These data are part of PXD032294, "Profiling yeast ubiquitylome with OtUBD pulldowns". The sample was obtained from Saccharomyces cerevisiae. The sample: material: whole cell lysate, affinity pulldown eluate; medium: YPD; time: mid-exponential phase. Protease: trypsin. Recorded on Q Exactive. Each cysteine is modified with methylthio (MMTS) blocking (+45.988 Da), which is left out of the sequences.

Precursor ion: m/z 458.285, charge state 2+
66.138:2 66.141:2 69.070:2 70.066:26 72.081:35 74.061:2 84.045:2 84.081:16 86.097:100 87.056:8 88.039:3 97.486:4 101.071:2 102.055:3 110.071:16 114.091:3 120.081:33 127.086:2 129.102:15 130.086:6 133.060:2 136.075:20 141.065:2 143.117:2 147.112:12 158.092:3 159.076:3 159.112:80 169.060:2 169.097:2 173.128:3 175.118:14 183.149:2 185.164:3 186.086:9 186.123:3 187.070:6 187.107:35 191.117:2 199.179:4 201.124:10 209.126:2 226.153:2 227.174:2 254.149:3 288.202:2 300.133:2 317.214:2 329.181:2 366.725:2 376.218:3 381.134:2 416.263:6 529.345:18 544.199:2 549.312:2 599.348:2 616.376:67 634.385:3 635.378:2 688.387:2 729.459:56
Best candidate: SVISLQLR
Match confidence: confident
Formula: C40H74N12O12 | Species: Saccharomyces cerevisiae | Measured neutral mass: 914.555 Da
What each peak is:
175.118	y1
288.202	y2
416.263	y3
529.345	y4
616.376	y5
729.459	y6
187.107	b2
158.092	y1-NH3
599.348	y5-NH3
169.097	b2-H2O
159.112	a2
173.128	int(IS-CO)
201.124	int(IS)
329.181	int(SLQ)
72.081	imm(V)
84.045	imm(Q-NH3)
86.097	imm(L/I)
101.071	imm(Q)